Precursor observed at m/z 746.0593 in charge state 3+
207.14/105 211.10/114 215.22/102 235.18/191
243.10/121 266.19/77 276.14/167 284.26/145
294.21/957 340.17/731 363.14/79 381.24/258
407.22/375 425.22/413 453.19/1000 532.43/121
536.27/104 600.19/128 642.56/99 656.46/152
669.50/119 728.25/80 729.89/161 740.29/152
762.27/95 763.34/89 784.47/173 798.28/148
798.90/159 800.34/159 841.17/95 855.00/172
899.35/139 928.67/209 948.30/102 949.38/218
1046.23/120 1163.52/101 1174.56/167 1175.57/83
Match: VRENIGMVFQHFHLFPHK
Confidence: 0.99
Other contenders: -
PTMs: none
Error: +1.6 ppm
Matched intensity: 29%
Bond coverage: 10 of 17
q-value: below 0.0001
Source protein: Arginine transport ATP-binding protein ArtM (artM, P54537)
Taxon: Bacillus subtilis
Observed mass: 2235.156 Da
Residues the ladder does not order: V1-G6, F9-Q10, H17-K18
Matched peaks:
207.14/105 [unknown] 211.10/114 [unknown] 215.22/102 [unknown] 235.18/191 [unknown]
243.10/121 [unknown] 266.19/77 [y2-18] 276.14/167 [unknown] 284.26/145 [y2]
294.21/957 [unknown] 340.17/731 [unknown] 363.14/79 [y3-18] 381.24/258 [y3]
407.22/375 [unknown] 425.22/413 [unknown] 453.19/1000 [unknown] 532.43/121 [unknown]
536.27/104 [unknown] 600.19/128 [unknown] 642.56/99 [unknown] 656.46/152 [b11^2]
669.50/119 [y10^2 or b6] 728.25/80 [unknown] 729.89/161 [b12^2] 740.29/152 [parent-18^3]
762.27/95 [unknown] 763.34/89 [unknown] 784.47/173 [y12^2] 798.28/148 [b13^2]
798.90/159 [unknown] 800.34/159 [b7] 841.17/95 [unknown] 855.00/172 [b14^2]
899.35/139 [b8] 928.67/209 [b15^2] 948.30/102 [unknown] 949.38/218 [unknown]
1046.23/120 [unknown] 1163.52/101 [unknown] 1174.56/167 [b10] 1175.57/83 [b10 isotope]

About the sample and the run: Species: Bacillus subtilis subsp. subtilis NCIB 3610 = ATCC 6051 = DSM 10. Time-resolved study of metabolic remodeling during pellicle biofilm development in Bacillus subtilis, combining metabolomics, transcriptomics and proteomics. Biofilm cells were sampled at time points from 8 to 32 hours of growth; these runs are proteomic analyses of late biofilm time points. Digestion of the proteins employed trypsin. Fragmentation method: HCD. Low-resolution MS/MS; allow 0.5 m/z on fragment masses.